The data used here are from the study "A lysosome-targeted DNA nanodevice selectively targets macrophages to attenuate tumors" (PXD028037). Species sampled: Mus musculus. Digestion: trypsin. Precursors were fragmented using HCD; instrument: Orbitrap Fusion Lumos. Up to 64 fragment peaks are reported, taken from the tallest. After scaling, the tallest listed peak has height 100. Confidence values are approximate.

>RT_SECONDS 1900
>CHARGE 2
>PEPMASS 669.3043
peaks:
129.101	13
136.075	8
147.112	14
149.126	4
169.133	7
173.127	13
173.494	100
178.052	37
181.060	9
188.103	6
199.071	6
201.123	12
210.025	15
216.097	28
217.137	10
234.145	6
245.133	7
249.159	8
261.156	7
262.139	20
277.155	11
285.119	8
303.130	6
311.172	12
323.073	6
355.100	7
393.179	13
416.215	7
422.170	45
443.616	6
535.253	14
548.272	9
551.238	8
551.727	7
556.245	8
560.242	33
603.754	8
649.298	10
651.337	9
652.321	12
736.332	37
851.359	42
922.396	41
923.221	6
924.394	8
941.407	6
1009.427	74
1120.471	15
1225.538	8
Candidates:
#1 LSQSADSNLC[+57.0215]DK (confident)
Modified residues: carbamidomethylation on C10 | Formula: C52H88N16O23S | Precursor mass error: +0.9 ppm | Intensity explained: 57% | Cleavages seen: 10 of 11 | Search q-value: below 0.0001 | Species: Mus musculus | Order not fixed by the main ion series: L1-S2
Peak annotations:
- y(1)-H2O, 129.101
- y(1), 147.112
- a(2), 173.127
- internal SQ-CO, 188.103
- b(2), 201.123
- internal SQ, 216.097
- y(2), 262.139
- internal SQS-H2O, 285.119
- internal SQS, 303.130
- b(3)-H2O, 311.172
- b(4), 416.215
- y(3), 422.170
- y(4), 535.253
- y(10)-H2O++, 560.242
- y(11)-H2O++, 603.754
- y(5), 649.298
- y(6), 736.332
- y(7), 851.359
- y(8), 922.396
- y(9), 1009.427
- y(10)-NH3, 1120.471